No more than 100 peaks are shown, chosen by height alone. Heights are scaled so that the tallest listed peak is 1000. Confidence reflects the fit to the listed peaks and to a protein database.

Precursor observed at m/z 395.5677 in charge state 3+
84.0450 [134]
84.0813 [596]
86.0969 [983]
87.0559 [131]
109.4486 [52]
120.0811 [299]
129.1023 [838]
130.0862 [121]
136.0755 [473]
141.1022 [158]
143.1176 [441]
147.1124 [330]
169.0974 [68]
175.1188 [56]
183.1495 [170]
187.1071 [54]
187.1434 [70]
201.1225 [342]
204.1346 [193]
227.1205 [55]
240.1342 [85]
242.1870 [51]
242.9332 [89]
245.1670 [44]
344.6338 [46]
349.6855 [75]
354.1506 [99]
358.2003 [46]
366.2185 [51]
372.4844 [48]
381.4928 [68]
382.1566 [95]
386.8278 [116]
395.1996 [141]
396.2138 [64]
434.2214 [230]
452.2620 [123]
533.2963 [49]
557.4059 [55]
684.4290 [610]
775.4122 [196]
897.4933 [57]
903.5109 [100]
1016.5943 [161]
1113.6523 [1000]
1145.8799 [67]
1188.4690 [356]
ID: APLKIEVTE[Carbamidomethyl]K, 0.70 or other, 0.30
Precursor neutral mass: 1183.681 Da
Annotation: 84.05 = immonium E-H2O | 84.08 = immonium K-NH3 | 86.10 = immonium L/I | 129.10 = y1-H2O | 130.09 = y1-NH3 | 141.10 = a2 | 147.11 = y1 | 169.10 = b2 | 434.22 = y3 | 452.26 = y7++ | 533.30 = y4 | 775.41 = y6 | 903.51 = y7 | 1016.59 = y8 | 1113.65 = y9

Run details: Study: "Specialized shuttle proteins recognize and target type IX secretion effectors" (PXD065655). Species of origin: Flavobacterium johnsoniae. Recorded for this sample: strain: CJ1827 (streptomycin-resistant derivative of ATCC 17061); material: cell lysate; medium: Casitone Yeast Extract (CYE); extract: anti-GFP co-immunoprecipitation after DSSO cross-linking. The protease used was trypsin. Instrument used: Q Exactive Plus. Fragment m/z values are singly charged equivalents where a charge could be assigned, and as recorded otherwise.